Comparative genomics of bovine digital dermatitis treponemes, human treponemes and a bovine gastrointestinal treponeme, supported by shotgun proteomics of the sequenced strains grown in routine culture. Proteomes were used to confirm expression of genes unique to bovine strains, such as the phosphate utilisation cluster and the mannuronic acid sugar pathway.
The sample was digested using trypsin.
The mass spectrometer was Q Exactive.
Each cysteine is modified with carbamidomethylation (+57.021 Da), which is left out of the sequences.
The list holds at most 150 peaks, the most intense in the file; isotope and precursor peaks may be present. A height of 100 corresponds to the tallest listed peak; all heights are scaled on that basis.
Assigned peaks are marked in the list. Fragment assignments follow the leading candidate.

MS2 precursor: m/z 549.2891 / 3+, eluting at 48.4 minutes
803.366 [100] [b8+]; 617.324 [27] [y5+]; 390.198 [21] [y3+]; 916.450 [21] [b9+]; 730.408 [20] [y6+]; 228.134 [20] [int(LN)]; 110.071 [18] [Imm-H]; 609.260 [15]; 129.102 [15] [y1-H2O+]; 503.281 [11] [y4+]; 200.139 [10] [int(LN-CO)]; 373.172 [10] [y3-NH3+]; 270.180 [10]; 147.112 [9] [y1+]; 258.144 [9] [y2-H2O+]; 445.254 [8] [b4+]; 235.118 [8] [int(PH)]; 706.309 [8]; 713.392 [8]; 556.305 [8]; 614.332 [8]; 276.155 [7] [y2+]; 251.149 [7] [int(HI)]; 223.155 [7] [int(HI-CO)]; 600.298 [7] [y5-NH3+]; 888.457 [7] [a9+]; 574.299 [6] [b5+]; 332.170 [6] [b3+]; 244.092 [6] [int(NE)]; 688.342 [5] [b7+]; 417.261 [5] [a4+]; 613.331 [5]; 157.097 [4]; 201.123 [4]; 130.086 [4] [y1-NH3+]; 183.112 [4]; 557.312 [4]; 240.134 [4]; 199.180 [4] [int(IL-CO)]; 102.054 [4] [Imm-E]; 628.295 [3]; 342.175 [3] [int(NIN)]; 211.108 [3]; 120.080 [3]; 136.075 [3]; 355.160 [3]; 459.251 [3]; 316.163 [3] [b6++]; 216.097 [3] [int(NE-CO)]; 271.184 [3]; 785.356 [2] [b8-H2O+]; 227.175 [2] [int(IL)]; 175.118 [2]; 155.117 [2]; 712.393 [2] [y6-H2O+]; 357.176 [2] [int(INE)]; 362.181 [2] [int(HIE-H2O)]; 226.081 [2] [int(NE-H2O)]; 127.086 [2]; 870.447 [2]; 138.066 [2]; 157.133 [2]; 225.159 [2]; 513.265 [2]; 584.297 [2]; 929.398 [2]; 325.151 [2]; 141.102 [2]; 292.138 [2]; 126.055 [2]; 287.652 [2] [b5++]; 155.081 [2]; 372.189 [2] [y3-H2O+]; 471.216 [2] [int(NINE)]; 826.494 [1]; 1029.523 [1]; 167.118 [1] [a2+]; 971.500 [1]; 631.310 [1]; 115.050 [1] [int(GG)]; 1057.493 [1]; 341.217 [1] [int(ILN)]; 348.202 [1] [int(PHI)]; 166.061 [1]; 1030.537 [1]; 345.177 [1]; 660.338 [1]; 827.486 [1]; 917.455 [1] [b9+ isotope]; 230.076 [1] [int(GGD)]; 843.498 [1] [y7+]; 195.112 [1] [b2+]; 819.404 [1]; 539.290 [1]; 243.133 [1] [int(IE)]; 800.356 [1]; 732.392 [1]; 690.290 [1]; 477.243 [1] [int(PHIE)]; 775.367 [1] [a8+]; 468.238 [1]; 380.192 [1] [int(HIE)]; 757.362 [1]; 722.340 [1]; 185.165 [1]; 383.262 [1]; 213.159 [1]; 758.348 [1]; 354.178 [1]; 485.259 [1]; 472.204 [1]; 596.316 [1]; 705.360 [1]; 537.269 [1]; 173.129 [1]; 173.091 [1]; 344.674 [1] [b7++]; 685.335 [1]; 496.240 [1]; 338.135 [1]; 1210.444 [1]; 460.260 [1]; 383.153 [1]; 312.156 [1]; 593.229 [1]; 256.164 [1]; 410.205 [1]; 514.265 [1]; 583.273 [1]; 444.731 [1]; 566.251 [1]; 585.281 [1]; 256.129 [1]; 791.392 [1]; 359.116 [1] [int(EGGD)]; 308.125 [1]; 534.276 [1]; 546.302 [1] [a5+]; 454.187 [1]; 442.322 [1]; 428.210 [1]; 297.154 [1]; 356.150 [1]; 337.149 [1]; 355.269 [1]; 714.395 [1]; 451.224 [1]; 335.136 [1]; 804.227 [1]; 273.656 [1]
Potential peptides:
  PPHIEGGDILNINEK: very high, 99%
Modified residues: none
Chemical formula: C72H116N20O24
Matched intensity: 71%
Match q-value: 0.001
Measured neutral mass: 1644.845 Da
Peptide ends: one end was not made by the enzyme
Order not fixed by the main ion series: none